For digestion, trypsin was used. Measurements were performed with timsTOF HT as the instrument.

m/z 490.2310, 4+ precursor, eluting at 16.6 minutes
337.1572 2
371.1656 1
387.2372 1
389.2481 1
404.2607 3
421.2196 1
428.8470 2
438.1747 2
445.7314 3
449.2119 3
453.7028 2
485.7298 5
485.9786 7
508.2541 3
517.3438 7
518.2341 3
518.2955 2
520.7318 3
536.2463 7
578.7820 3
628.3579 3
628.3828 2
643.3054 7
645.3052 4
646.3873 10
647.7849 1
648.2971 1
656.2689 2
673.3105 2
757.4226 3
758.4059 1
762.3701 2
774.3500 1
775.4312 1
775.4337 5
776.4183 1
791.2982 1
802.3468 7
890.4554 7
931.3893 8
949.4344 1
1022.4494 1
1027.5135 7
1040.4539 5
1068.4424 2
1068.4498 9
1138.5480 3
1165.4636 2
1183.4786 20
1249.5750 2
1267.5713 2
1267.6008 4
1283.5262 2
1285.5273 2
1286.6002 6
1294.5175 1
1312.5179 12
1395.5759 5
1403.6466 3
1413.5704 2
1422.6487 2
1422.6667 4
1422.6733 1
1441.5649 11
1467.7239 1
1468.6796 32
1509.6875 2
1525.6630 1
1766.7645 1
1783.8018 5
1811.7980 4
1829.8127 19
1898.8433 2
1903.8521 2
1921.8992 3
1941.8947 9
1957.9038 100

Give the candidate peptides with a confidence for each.
1) REYSHEEHDEEIRTK (prob. 99%)

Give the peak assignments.
404.2607 is y3 +RTK | 517.3438 is y4 +I | 646.3873 is y5 +E | 775.4312 is y6 +E | 890.4554 is y7 +D | 445.7314 is y7^2 | 1027.5135 is y8 +H | 578.7820 is y9^2 +E | 643.3054 is y10^2 +E | 1422.6667 is y11 +H | 1509.6875 is y12 +S | 449.2119 is b3 +REY | 536.2463 is b4 +S | 673.3105 is b5 +H | 337.1572 is b5^2 | 802.3468 is b6 +E | 931.3893 is b7 +E | 1068.4498 is b8 +H | 1183.4786 is b9 +D | 1312.5179 is b10 +E | 438.1747 is b10^3 | 1441.5649 is b11 +E | 1811.7980 is b14 +IRT | 387.2372 is y3-NH3 | 628.3828 is y5-H2O | 757.4226 is y6-H2O | 758.4059 is y6-NH3 | 1138.5480 is y9-H2O | 1267.6008 is y10-H2O | 1783.8018 is y14-H2O | 518.2341 is b4-H2O | 1165.4636 is b9-H2O | 1294.5175 is b10-H2O | 421.2196 is a3 | 508.2541 is a4 | 645.3052 is a5 | 774.3500 is a6 | 1040.4539 is a8 | 1413.5704 is a11 | 485.7298 is prec-H2O^4 | 485.9786 is prec-NH3^4 | 1957.9038 is prec

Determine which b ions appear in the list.
b3, b4, b5, b6, b7, b8, b9, b10, b11 and b14.